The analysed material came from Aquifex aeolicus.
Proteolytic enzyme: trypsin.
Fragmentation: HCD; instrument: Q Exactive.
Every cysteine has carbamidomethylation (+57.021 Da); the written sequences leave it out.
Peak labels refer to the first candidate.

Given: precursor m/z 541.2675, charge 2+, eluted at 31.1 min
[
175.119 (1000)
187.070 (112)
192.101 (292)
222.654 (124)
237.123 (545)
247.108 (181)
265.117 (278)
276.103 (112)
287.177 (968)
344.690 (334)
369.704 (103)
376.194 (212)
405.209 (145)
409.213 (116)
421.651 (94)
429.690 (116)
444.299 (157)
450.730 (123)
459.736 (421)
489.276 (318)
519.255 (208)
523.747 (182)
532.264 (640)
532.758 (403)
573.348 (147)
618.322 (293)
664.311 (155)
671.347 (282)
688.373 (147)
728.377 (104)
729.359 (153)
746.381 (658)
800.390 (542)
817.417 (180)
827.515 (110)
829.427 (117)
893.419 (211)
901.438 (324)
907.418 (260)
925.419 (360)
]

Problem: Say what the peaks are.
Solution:
175.119	y1
237.123	a2
247.108	b2-H2O
265.117	b2
287.177	y4^2+
344.690	y5^2+
409.213	y6^2+
444.299	y3
450.730	y7-H2O^2+
459.736	y7^2+
532.264	prec-H2O^2+
532.758	prec-NH3^2+
573.348	y4
671.347	y5-NH3
688.373	y5
800.390	y6-NH3
817.417	y6
901.438	y7-NH3
907.418	b7

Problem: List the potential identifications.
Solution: YTEDEIRR (confidence 99%)

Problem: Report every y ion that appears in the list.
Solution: y1, y3, y4, y5, y6 and y7.

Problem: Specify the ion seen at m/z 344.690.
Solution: m/z 344.690 is due to y5^2+, that is, the last 5 residues (DEIRR), charge 2+.

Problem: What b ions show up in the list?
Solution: b2 and b7.

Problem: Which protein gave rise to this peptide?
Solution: 3-isopropylmalate dehydrogenase (leuB, O66607), residues 164 to 171.